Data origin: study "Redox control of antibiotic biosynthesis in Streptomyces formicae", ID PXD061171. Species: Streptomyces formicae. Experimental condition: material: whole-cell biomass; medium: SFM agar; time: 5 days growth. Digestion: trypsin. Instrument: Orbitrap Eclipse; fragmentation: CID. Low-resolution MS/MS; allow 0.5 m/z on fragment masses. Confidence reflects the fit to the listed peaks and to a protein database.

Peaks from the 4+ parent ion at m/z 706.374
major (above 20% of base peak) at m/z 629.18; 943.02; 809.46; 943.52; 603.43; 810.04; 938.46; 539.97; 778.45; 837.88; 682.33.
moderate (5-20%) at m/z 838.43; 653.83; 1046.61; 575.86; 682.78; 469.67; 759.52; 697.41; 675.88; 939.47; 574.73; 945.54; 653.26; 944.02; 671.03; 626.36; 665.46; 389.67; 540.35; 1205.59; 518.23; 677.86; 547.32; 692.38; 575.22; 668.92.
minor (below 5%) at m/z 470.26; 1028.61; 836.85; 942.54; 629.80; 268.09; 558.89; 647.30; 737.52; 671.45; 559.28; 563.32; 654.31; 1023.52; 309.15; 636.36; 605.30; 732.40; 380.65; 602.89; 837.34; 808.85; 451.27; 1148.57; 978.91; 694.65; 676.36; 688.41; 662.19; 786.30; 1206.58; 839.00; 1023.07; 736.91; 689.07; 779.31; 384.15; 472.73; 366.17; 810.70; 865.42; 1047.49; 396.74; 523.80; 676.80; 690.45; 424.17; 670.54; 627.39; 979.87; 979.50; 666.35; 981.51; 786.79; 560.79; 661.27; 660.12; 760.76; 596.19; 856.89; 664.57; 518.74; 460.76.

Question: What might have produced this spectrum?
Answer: {"[TMTpro]-GSDTLC[Carbamidomethyl]PLGPGLVTGWDFHGK[TMTpro]": 0.99}

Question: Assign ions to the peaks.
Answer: {"y1": 451.27, "y7^2": 575.86, "y8^2": 626.36, "y9^2": 675.88, "y12^2": 809.46, "y12^3": 539.97, "y13^2": 837.88, "y15^2": 943.02, "y15^3": 629.18, "y16^3": 682.78, "b4": 665.46, "b5": 778.45, "b6": 938.46, "b8": 1148.57, "b9": 1205.59, "b9^2": 603.43, "b4 13C": 666.35, "b5 13C": 779.31, "b6 13C": 939.47, "b9 13C": 1206.58}

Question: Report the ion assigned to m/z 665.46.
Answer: The signal at m/z 665.46 is annotated b4: the first 4 residues (GSDT), charge 1+.

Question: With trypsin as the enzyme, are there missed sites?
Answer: Missed sites: 0.

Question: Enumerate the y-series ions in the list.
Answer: y1, y7, y8, y9, y12, y13, y15 and y16.

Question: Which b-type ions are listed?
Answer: b4, b5, b6, b8 and b9.